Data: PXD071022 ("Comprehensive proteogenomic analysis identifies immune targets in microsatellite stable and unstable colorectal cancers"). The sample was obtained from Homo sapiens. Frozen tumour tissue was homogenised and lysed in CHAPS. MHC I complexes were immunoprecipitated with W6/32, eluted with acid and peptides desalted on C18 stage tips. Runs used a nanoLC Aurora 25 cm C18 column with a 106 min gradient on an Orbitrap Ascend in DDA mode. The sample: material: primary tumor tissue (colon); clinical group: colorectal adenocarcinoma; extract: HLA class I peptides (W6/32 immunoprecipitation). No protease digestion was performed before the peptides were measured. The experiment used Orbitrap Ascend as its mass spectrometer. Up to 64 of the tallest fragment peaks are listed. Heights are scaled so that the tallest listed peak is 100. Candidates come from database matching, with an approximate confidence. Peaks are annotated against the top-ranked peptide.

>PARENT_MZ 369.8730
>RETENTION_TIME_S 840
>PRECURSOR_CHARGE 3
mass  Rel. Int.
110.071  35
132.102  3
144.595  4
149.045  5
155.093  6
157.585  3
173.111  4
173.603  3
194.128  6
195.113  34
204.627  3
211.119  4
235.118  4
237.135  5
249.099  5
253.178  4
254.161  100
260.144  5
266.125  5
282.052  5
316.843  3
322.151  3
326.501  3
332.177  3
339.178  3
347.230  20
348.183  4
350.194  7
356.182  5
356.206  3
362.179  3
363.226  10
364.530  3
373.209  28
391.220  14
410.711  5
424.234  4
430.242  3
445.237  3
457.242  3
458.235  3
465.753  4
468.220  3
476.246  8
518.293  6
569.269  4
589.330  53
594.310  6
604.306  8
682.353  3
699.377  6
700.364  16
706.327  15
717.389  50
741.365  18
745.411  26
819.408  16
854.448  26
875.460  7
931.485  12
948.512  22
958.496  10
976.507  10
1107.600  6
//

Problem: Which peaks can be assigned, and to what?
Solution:
b2: 254.161
y5: 589.330
y6: 717.389
imm(H): 110.071
b3-18: 373.209
y7: 854.448
a8: 948.512
y6-17: 700.364
b3: 391.220
a3: 363.226
b8-18: 958.496
b8: 976.507
y6-18^2: 350.194
b7: 875.460
precursor: 1107.600
y6-18: 699.377
y4: 518.293
b4^2: 260.144
internal HQ: 266.125
b2-17: 237.135
internal PH: 235.118
y1: 132.102
internal QAR: 356.206
internal ARET: 458.235

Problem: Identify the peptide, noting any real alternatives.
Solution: RPHQARETL (confidence 99%)

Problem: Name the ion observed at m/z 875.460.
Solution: m/z 875.460 is labelled b7, which refers to the first 7 residues (RPHQARE), charge 1+.

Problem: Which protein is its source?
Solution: Mediator of RNA polymerase II transcription subunit 7 (MED7, O43513), residues 127 to 135.